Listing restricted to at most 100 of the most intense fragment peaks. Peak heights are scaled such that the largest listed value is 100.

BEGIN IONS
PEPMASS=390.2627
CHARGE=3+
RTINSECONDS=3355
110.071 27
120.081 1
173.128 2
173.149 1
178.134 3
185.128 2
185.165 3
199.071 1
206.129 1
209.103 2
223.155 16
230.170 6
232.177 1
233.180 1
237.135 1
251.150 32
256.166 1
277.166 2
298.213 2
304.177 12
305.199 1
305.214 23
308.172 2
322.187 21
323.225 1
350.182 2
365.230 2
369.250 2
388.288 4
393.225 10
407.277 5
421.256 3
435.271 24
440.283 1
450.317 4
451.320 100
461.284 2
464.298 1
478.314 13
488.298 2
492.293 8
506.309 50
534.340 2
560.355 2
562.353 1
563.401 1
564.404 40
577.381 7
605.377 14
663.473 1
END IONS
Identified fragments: y1+ (451.320) | y2+ (564.404) | y3+ (663.473) | b2+ (251.150) | b3+ (322.187) | b4+ (435.271) | b5+ (506.309) | b6+ (605.377) | b3-H2O+ (304.177) | b5-H2O+ (488.298) | a2+ (223.155) | a4+ (407.277) | a5+ (478.314) | a6+ (577.381) | int LA (185.128) | int ALA (256.166) | int LAL (298.213) | int LALA (369.250) | imm H (110.071) | intact tag (305.214)
Plausible peptides:
- HLALAVLK[TMTpro] (prob. 99%)
Formula: C49[13C]7H98N12[15N]2O12
Theoretical neutral mass: 1167.7664 Da
Cleavages seen: 6 of 7
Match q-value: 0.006

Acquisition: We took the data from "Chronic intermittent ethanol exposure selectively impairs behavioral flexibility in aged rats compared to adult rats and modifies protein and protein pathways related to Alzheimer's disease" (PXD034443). The sample derives from Rattus norvegicus. Recorded for this sample: material: hippocampus; time: young adult (8 weeks old at start); tmt mix: ethanol gavage and water gavage rats; fraction: 11. Proteins were digested with trypsin. For these measurements the instrument was Q Exactive HF.